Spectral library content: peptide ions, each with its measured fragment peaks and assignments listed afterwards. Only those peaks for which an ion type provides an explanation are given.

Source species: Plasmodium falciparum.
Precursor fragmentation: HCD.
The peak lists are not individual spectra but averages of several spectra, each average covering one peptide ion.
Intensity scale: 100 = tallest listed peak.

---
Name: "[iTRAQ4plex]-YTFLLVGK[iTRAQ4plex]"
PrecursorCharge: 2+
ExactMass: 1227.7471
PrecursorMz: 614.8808
msms:
  136.075: 7  # imm. Y
  145.108: 25  # cleaved tag
  291.214: 50  # y1
  308.172: 6  # b1
  348.236: 100  # y2
  409.220: 6  # b2
  447.303: 63  # y3
  528.292: 15  # a3
  538.277: 9  # b3-H2O
  556.288: 39  # b3
  560.388: 59  # y4
  605.874: 18  # prec-H2O++
  606.384: 14  # prec-H2O++ isotope
  641.377: 14  # a4
  669.374: 31  # b4
  673.474: 33  # y5
  782.455: 8  # b5
  820.540: 16  # y6
  921.588: 18  # y7
Probability: 99%

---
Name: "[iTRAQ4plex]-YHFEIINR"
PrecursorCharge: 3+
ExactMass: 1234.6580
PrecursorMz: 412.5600
msms:
  102.055: 17  # imm. E
  110.072: 100  # imm. H
  136.077: 56  # imm. Y
  145.109: 44  # cleaved tag
  158.093: 15  # y1-NH3
  175.120: 65  # y1
  215.141: 12  # internal EI-CO
  223.121: 16  # b2++
  228.136: 8  # internal IN
  243.136: 7  # internal EI
  249.125: 13  # internal FE-CO
  272.137: 44  # y2-NH3
  277.120: 12  # internal FE
  280.181: 7  # a1
  289.164: 26  # y2
  296.656: 5  # b3++
  308.176: 30  # b1
  361.178: 9  # b4++
  385.222: 11  # y3-NH3
  402.249: 64  # y3
  417.241: 13  # a2
  445.235: 39  # b2
  515.334: 38  # y4
  626.367: 10  # y5-H2O
  644.378: 16  # y5
  721.349: 5  # b4
Probability: 99%

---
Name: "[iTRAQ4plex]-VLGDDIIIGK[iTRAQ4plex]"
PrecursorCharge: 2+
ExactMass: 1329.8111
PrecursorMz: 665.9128
msms:
  145.109: 63  # cleaved tag
  199.181: 4  # internal II-CO
  201.124: 11  # internal DI-CO
  216.182: 15  # a1
  227.176: 4  # internal II
  229.119: 15  # internal DI
  244.178: 21  # b1
  274.189: 2  # y1-NH3
  286.140: 2  # internal LGD
  288.083: 4  # internal GDD
  291.216: 76  # y1
  342.203: 3  # internal DII
  348.237: 100  # y2
  357.262: 6  # b2
  401.168: 11  # internal LGDD
  414.284: 5  # b3
  461.322: 78  # y3
  529.312: 34  # b4
  574.406: 41  # y4
  644.339: 75  # b5
  656.911: 5  # prec-H2O++
  687.490: 25  # y5
  729.431: 4  # a6
  757.424: 27  # b6
  802.519: 17  # y6
  870.508: 15  # b7
  917.545: 5  # y7
  974.567: 18  # y8
  1087.651: 17  # y9
Probability: 99%

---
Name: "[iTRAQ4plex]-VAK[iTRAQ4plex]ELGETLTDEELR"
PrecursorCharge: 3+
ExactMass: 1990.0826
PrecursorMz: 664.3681
msms:
  145.108: 100  # cleaved tag
  175.119: 82  # y1
  288.206: 68  # y2
  358.732: 55  # b4++
  415.275: 28  # b5++
  443.784: 35  # b6++
  508.307: 80  # b7++
  546.292: 44  # y4
  549.826: 44  # b8-H2O++
  558.830: 74  # b8++
  658.365: 59  # prec-H2O+++
  661.318: 36  # y5
  723.408: 27  # b11++
  762.363: 91  # y6
  874.467: 43  # y14++
  875.448: 38  # y7
  976.498: 29  # y8
  1162.559: 36  # y10
Probability: 99%

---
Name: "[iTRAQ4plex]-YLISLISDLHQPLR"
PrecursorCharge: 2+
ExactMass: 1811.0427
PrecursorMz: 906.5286
msms:
  110.071: 26  # imm. H
  136.076: 59  # imm. Y
  145.108: 64  # cleaved tag
  158.092: 5  # y1-NH3
  173.128: 6  # internal IS-CO
  175.119: 25  # y1
  183.113: 9  # internal IS-H2O
  183.149: 15  # internal PL-CO
  201.123: 12  # internal IS
  211.144: 17  # internal PL
  226.119: 7  # internal QP
  229.118: 8  # internal DL
  251.150: 9  # internal LH
  280.178: 14  # a1
  308.173: 55  # b1
  368.229: 6  # y3-NH3
  379.209: 8  # internal LHQ
  385.256: 57  # y3
  421.257: 80  # b2
  495.304: 8  # y4-H2O
  496.288: 11  # y4-NH3
  506.346: 32  # a3
  513.314: 24  # y4
  534.341: 82  # b3
  603.363: 87  # b4-H2O
  621.373: 43  # b4
  650.375: 32  # y5
  716.448: 48  # b5-H2O
  763.457: 100  # y6
  847.542: 9  # b6
  878.484: 17  # y7
  965.517: 66  # y8
  1078.602: 50  # y9
  1191.685: 27  # y10
  1278.716: 61  # y11
Probability: 99%

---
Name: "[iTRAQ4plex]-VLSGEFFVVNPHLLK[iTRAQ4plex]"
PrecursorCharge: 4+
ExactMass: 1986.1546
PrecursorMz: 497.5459
msms:
  110.071: 6  # imm. H
  145.108: 11  # cleaved tag
  171.149: 15  # internal VV-CO
  187.072: 7  # internal GE
  199.145: 10  # internal VV
  207.124: 7  # internal PH-CO
  214.119: 10  # internal VN
  216.182: 8  # a1
  219.150: 28  # internal FV-CO
  223.156: 7  # internal HL-CO
  235.119: 31  # internal PH
  244.178: 17  # b1
  247.145: 21  # internal FV
  251.151: 12  # internal HL
  267.150: 14  # internal FF-CO
  291.216: 31  # y1
  295.145: 10  # internal FF
  313.188: 5  # internal VVN
  327.725: 60  # y4++
  348.203: 6  # internal PHL
  357.262: 13  # b2
  404.300: 56  # y2
  424.762: 6  # y6-NH3++
  426.284: 11  # b3-H2O
  433.272: 11  # y6++
  444.295: 13  # b3
  482.807: 22  # y7++
  483.307: 26  # b4-H2O
  501.316: 27  # b4
  517.384: 58  # y3
  532.341: 17  # y8++
  602.364: 17  # a5
  605.876: 8  # y9++
  630.359: 100  # b5
  654.444: 22  # y4
  751.497: 43  # y5
  777.428: 33  # b6
  865.540: 8  # y6
  924.498: 5  # b7
Probability: 99%